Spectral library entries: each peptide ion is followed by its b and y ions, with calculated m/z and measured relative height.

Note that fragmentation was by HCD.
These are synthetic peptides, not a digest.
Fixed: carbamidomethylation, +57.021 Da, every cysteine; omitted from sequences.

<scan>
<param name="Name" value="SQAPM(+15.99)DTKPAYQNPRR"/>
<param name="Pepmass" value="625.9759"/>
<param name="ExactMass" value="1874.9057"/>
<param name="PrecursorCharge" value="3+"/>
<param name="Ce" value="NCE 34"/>
<mz>175.119 216.098 287.135 501.267 565.315 615.839 673.352 746.870 795.396 830.915 1001.528</mz>
<intensity>18 100 25 29 12 60 47 21 88 26 8</intensity>
<annotation>"y1" "b2" "b3" "y8^2" "y9^2" "y10^2" "y11^2" "y12^2" "y13^2" "y14^2" "y8"</annotation>
</scan>

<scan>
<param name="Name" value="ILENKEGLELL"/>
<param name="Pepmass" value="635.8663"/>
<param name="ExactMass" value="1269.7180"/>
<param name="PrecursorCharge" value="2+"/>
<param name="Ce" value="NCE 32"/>
<mz>132.102 227.175 245.186 356.218 392.714 449.256 470.261 513.777 598.356 727.398 784.420 801.472 897.504 915.515 1026.547 1044.557 1139.631 1157.641</mz>
<intensity>29 65 49 12 3 3 6 15 5 12 30 9 24 26 100 69 9 24</intensity>
<annotation>"y1" "b2" "y2" "b3" "b7^2" "b8^2" "b4" "b9^2" "b5" "b6" "b7" "y7" "b8" "y8" "b9" "y9" "b10" "y10"</annotation>
</scan>

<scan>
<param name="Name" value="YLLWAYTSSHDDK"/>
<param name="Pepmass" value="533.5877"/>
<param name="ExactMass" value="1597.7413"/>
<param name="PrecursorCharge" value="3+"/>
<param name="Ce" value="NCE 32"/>
<mz>147.113 189.087 257.616 262.140 277.155 301.132 344.648 377.167 390.239 395.172 476.704 512.223 514.226 576.318 601.258 605.262 661.804 688.290 718.346 789.337 810.419 952.401 1023.438 1209.517</mz>
<intensity>12 1 1 30 100 1 3 13 10 8 13 17 15 2 17 30 14 35 2 57 1 56 81 9</intensity>
<annotation>"y1" "y3^2" "y4^2" "y2" "b2" "y5^2" "y6^2" "y3" "b3" "y7^2" "y8^2" "y9^2" "y4" "b4" "y5" "y10^2" "y11^2" "y6" "y12^2" "y7" "b6" "y8" "y9" "y10"</annotation>
</scan>

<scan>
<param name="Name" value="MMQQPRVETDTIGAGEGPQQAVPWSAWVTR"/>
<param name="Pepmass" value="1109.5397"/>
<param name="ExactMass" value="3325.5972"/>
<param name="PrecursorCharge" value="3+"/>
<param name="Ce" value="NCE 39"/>
<mz>175.119 263.088 276.167 375.235 391.147 436.217 519.205 561.314 632.352 719.383 744.353 772.359 871.428 905.463 1000.470 1002.516 1005.513 1101.584 1172.621 1216.545 1317.593 1404.707 1430.677 1525.791 1532.765 1582.812 1615.757 1744.799</mz>
<intensity>16 2 8 7 4 2 2 9 6 12 2 3 2 6 6 100 4 19 13 20 5 3 3 2 3 2 3 3</intensity>
<annotation>"y1" "b2" "y2" "y3" "b3" "b7^2" "b4" "y4" "y5" "y6" "b13^2" "b6" "b7" "y7" "b8" "y8" "y19^2" "y9" "y10" "b10" "b11" "y26^2" "b12" "y13" "y28^2" "y14" "b15" "b16"</annotation>
</scan>

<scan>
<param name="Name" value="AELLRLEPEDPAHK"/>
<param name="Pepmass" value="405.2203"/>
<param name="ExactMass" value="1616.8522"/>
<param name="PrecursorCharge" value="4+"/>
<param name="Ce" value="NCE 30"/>
<mz>147.113 201.087 226.634 284.172 314.171 355.209 397.196 413.245 435.570 452.262 473.265 526.293 567.289 583.356 596.309 652.852 696.331 696.440 793.384 825.483</mz>
<intensity>16 32 28 25 3 14 20 2 2 100 3 1 18 5 5 8 11 3 20 15</intensity>
<annotation>"y1" "b2" "y4^2" "y2" "b3" "y3" "y7^2" "b7^2" "y11^3" "y4" "y12^3" "b9^2" "y5" "b5" "y10^2" "y11^2" "y6" "b6" "y7" "b7"</annotation>
</scan>

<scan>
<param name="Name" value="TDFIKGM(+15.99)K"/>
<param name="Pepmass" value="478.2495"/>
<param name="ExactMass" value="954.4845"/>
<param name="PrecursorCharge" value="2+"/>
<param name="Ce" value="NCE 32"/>
<mz>147.113 217.082 240.136 294.148 351.170 364.150 370.212 427.726 479.265 592.349 739.417</mz>
<intensity>100 29 25 19 18 16 22 21 25 15 21</intensity>
<annotation>"y1" "b2" "y4^2" "y2" "y3" "b3" "y6^2" "y7^2" "y4" "y5" "y6"</annotation>
</scan>

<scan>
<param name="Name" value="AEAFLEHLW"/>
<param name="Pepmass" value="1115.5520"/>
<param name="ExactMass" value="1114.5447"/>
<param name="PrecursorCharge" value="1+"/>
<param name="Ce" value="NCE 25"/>
<mz>455.240 532.277 584.283 661.319 697.367 798.378 844.435 911.462 915.472</mz>
<intensity>26 3 12 6 8 60 4 100 8</intensity>
<annotation>"y3" "b5" "y4" "b6" "y5" "b7" "y6" "b8" "y7"</annotation>
</scan>

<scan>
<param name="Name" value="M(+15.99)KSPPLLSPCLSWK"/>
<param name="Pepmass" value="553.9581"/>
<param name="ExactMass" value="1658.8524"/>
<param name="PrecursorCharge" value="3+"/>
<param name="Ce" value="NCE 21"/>
<mz>147.113 230.615 276.138 279.141 333.192 335.683 347.173 363.170 392.225 395.699 420.224 435.741 439.215 460.222 484.268 495.758 533.308 557.275 564.283 600.826 620.825 649.352 664.341 670.359 692.868 693.339 756.916 757.381 783.443 790.392 870.475 877.424 990.508 1103.592</mz>
<intensity>4 1 2 18 2 23 1 2 62 98 5 65 68 4 1 8 3 1 1 1 2 1 1 62 1 6 1 11 29 100 20 61 16 1</intensity>
<annotation>"y1" "b4^2" "b2" "b5^2" "y2" "b6^2" "y5^2" "b3" "b7^2" "y6^2" "y3" "b8^2" "y7^2" "b4" "b9^2" "y8^2" "y4" "b5" "b10^2" "y10^2" "b11^2" "y11^2" "b12^2" "b6" "y12^2" "y5" "y13^2" "b13^2" "b7" "y6" "b8" "y7" "y8" "y9"</annotation>
</scan>

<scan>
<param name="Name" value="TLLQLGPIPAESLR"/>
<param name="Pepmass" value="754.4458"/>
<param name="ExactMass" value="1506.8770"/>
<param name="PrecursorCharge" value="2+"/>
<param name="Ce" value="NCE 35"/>
<mz>175.119 215.139 288.203 328.223 375.235 456.282 569.366 672.367 882.504 939.526 1052.610 1180.668</mz>
<intensity>100 73 14 17 7 13 4 41 43 87 33 12</intensity>
<annotation>"y1" "b2" "y2" "b3" "y3" "b4" "b5" "y6" "y8" "y9" "y10" "y11"</annotation>
</scan>

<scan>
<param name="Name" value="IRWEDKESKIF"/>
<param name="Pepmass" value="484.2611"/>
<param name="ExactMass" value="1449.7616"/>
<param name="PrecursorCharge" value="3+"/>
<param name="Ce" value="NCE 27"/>
<mz>166.086 270.192 279.170 293.161 312.174 350.674 376.221 407.265 414.722 433.735 456.272 479.243 494.297 522.759 585.314 586.807 591.295 623.340 643.349 669.346 700.341 751.435 828.436 866.462 957.479 1044.511 1172.606</mz>
<intensity>100 9 15 1 1 3 21 3 3 32 5 22 15 7 35 97 2 16 72 3 37 2 6 1 3 3 1</intensity>
<annotation>"y1" "b2" "y2" "b4^2" "y5^2" "b5^2" "y6^2" "y3" "b6^2" "y7^2" "b3" "b7^2" "y4" "b8^2" "b4" "b9^2" "y9^2" "y5" "b10^2" "y10^2" "b5" "y6" "b6" "y7" "b7" "b8" "b9"</annotation>
</scan>

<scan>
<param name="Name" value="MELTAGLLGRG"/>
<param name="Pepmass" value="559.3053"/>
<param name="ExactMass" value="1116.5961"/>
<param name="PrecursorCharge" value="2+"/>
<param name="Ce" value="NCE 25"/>
<mz>232.140 261.090 289.162 372.722 374.174 402.246 429.264 475.222 493.785 515.330 521.789 546.259 572.352 603.281 643.389 716.365 744.436 829.449 857.520 986.563</mz>
<intensity>2 100 20 1 31 23 12 17 2 11 6 9 83 4 70 5 94 4 90 18</intensity>
<annotation>"y2" "b2" "y3" "y8^2" "b3" "y4" "y9^2" "b4" "y10^2" "y5" "b10^2" "b5" "y6" "b6" "y7" "b7" "y8" "b8" "y9" "y10"</annotation>
</scan>

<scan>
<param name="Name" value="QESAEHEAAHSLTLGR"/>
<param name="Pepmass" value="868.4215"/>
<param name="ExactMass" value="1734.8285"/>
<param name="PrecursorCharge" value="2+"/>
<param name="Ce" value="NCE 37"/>
<mz>175.119 232.140 258.108 345.224 416.178 446.272 559.356 596.315 646.388 739.871 783.447 854.484 925.521 1054.564 1191.623 1320.666 1478.735</mz>
<intensity>30 16 15 10 7 19 12 26 40 9 58 50 100 79 58 14 11</intensity>
<annotation>"y1" "y2" "b2" "y3" "b4" "y4" "y5" "y11^2" "y6" "y14^2" "y7" "y8" "y9" "y10" "y11" "y12" "y14"</annotation>
</scan>